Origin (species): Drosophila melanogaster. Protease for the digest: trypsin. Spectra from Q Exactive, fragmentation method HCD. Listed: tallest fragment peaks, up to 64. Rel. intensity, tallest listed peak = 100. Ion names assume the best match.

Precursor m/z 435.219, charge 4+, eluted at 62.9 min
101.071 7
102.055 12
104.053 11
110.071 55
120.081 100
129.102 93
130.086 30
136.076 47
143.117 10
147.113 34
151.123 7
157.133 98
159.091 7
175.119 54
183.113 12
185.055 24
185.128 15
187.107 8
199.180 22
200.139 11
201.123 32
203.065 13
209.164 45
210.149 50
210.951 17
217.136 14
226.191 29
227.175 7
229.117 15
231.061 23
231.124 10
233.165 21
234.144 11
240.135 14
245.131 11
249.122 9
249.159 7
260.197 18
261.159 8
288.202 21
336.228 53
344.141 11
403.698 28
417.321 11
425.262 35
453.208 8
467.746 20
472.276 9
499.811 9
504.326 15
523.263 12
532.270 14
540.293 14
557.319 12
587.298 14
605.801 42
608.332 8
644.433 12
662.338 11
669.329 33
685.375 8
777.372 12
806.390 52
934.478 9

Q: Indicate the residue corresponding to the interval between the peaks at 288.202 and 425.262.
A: With a residue mass of 137.059, histidine (H) matches the gap of 137.060.

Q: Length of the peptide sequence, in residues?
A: The peptide has 14 residues.

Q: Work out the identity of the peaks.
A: 175.119: y1 +R; 288.202: y2 +I; 425.262: y3 +H; 540.293: y4 +D; 669.329: y5 +E; 806.390: y6 +H; 403.698: y6++; 934.478: y7 +K; 467.746: y7++; 532.270: y8++ +E; 605.801: y9++ +F; 662.338: y10++ +I; 777.372: y12++ +DD; 185.128: b2 +AI; 523.263: y4-NH3; 157.133: a2; 201.123: ID-CO internal; 203.065: DD-CO internal; 229.117: ID internal; 231.061: DD internal; 233.165: IF-CO internal; 261.159: IF internal; 102.055: imm(E); 110.071: imm(H); 120.081: imm(F)

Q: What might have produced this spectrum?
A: AIDDIFEKHEDHIR - very high, 99%

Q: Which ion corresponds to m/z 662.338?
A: m/z: 662.338 | Ion: y10++ | Description: the last 10 residues (IFEKHEDHIR), charge 2+